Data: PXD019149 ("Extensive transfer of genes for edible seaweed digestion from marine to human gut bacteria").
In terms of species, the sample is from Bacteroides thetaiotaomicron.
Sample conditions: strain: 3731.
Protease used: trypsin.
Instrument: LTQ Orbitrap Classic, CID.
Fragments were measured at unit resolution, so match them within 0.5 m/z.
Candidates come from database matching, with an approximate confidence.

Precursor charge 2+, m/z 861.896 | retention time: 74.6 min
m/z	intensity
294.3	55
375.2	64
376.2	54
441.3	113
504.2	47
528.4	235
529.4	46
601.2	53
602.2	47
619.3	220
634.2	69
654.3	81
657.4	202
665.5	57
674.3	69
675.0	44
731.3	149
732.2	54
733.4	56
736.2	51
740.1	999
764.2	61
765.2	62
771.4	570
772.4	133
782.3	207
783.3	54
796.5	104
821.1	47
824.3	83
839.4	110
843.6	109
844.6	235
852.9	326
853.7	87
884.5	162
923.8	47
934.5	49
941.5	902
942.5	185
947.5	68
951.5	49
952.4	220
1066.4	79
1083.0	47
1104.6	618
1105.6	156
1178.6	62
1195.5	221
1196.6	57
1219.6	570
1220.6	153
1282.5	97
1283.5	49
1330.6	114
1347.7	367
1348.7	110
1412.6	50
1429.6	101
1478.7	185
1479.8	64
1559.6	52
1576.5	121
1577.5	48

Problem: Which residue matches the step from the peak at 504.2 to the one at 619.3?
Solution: Gap: 115.1 | Match: aspartate (D) | Residue mass: 115.0

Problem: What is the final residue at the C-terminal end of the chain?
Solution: It is lysine (K).

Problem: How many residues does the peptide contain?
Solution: The peptide has 14 residues.

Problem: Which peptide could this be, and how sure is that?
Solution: MLMQDYGLNESFFK
Match confidence: very strong

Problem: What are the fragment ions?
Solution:
ion	m/z
y2	294.3
b3	376.2
y3	441.3
b4	504.2
y4	528.4
y4 iso1	529.4
b5-H2O	601.2
b5	619.3
y5	657.4
y11-H2O^2	665.5
y11^2	674.3
y12^2	740.1
b6-H2O	764.2
b6-NH3	765.2
y6	771.4
y6 iso1	772.4
b6	782.3
b6 iso1	783.3
y13^2	796.5
b7	839.4
prec-H2O^2	852.9
y7	884.5
b8-H2O	934.5
y8	941.5
y8 iso1	942.5
b8	952.4
b9	1066.4
y9	1104.6
y9 iso1	1105.6
b10-NH3	1178.6
b10	1195.5
b10 iso1	1196.6
y10	1219.6
y10 iso1	1220.6
b11	1282.5
b11 iso1	1283.5
y11-NH3	1330.6
y11	1347.7
y11 iso1	1348.7
b12-NH3	1412.6
b12	1429.6
y12	1478.7
y12 iso1	1479.8

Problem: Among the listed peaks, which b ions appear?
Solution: b3, b4, b5, b6, b7, b8, b9, b10, b11 and b12.

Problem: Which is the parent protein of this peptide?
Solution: Uncharacterized protein (PO127_10555, A0AAP3SGC3), residues 76 to 89; the same sequence is also encoded elsewhere (other genes: 2).

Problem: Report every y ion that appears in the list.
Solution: y2, y3, y4, y5, y6, y7, y8, y9, y10, y11, y12 and y13.

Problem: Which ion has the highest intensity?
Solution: The m/z 740.1 peak is y12^2, meaning the last 12 residues (MQDYGLNESFFK), charge 2+.